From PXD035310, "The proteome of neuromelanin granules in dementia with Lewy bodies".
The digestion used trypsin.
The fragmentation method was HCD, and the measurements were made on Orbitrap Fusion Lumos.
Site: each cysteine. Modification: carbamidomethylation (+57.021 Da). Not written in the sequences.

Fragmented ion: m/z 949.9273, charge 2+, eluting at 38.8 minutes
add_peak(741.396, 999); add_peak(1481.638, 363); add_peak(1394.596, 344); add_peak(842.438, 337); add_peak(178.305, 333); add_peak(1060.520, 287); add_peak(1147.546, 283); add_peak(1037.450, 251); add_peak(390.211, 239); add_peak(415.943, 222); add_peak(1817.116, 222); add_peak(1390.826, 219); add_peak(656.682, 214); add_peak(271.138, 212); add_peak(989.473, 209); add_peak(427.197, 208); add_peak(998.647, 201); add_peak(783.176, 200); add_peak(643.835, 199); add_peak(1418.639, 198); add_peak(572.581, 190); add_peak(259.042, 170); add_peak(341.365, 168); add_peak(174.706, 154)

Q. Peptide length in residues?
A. 17 amino acid residues.

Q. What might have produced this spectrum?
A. VGNFSSCSAM[Oxidation]TPQNLNR
Match confidence: 99%

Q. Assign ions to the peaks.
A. 741.396 y6 | 842.438 y7 | 989.473 y8 | 1060.520 y9 | 1147.546 y10 | 1394.596 y12 | 1481.638 y13 | 271.138 b3